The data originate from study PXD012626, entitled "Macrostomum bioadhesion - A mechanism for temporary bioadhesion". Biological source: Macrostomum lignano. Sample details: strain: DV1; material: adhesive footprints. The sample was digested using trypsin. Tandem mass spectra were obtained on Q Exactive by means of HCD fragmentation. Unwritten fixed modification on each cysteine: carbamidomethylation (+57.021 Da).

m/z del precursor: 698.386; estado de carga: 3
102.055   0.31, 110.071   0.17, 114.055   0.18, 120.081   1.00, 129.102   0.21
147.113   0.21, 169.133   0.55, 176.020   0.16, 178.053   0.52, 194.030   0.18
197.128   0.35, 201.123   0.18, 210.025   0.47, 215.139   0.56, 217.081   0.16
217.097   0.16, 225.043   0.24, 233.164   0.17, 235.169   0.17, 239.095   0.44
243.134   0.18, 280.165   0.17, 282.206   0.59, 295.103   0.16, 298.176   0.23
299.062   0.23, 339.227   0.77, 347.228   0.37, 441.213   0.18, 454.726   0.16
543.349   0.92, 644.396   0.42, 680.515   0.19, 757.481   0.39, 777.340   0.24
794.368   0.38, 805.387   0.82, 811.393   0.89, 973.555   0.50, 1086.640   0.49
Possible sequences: {"GPSNVIENPVLSELTPVTVK": "high"}
Mods: none
Bonds covered: 8 of 19
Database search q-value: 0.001
Order not shown by the fragments: G1-N8, P9-V10, S12-E13, P16-V17, T18-V19
Peak assignments: 147.11 y(1) | 347.23 y(3) | 543.35 y(5) | 644.40 y(6) | 757.48 y(7) | 973.56 y(9) | 1086.64 y(10) | 811.39 b(8) | 129.10 y(1)-H2O | 215.14 y(4)-NH3(2+) | 794.37 b(8)-NH3 | 280.17 internal-TPV-H2O | 298.18 internal-TPV | 102.06 immonium E